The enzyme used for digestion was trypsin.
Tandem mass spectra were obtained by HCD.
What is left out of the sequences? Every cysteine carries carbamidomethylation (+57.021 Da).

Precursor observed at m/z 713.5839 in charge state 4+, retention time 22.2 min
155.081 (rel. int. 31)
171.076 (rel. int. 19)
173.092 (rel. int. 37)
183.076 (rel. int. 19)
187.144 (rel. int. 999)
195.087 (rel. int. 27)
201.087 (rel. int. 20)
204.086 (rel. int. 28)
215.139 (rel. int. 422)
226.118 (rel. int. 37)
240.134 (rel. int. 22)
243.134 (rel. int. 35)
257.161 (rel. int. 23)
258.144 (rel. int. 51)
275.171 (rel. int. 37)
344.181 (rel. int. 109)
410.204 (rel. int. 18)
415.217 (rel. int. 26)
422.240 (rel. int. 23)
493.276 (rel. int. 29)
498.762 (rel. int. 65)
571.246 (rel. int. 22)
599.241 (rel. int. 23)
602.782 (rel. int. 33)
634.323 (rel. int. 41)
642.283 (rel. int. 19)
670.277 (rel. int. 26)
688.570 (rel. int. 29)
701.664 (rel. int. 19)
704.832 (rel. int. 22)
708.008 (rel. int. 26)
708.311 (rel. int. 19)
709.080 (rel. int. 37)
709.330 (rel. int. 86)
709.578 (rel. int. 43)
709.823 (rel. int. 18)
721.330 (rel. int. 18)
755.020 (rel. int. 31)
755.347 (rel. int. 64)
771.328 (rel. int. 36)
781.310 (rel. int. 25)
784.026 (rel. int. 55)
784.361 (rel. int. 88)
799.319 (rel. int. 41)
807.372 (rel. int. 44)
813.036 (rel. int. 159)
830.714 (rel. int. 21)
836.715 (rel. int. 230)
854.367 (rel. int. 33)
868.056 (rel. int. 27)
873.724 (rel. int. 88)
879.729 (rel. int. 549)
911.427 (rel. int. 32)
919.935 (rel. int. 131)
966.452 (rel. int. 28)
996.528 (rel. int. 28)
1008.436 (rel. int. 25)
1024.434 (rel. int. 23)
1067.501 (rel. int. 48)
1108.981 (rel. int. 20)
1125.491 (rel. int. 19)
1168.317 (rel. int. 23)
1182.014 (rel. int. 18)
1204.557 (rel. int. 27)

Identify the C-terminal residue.
Lysine [K].

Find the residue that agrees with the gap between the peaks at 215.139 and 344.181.
Peak-to-peak difference 129.042; matches glutamate (E), residue mass 129.043.

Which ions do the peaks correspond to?
155.081,int(PG)
173.092,int(EA-CO)
183.076,int(EA-H2O)
187.144,a2
195.087,int(GH)
201.087,int(EA)
215.139,b2
226.118,int(PQ)
243.134,int(LE)
257.161,y2-H2O
258.144,y2-NH3
275.171,y2
344.181,b3
410.204,int(PSPQ)
415.217,b4
422.240,y3
493.276,y4
602.782,y10²⁺
709.080,precursor-H2O⁴⁺
709.330,precursor-NH3⁴⁺
709.578,precursor-NH3⁴⁺ isotope
709.823,precursor-NH3⁴⁺ 2nd isotope
721.330,y20³⁺
755.020,y21³⁺
755.347,y21³⁺ isotope
784.026,y22³⁺
784.361,y22³⁺ isotope
807.372,y14²⁺
813.036,y23³⁺
836.715,y24³⁺
879.729,y25³⁺
911.427,y17-NH3²⁺
919.935,y17²⁺
966.452,y8
1067.501,y9
1204.557,y10

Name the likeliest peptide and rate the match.
* TLEASSTEGHPGAPSPQHTDQTEAFQK: very strong, 99%

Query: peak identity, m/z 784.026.
The peak at m/z 784.026 is the ion y22³⁺, which here means the last 22 residues (STEGHPGAPSPQHTDQTEAFQK), charge 3+.

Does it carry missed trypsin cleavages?
None.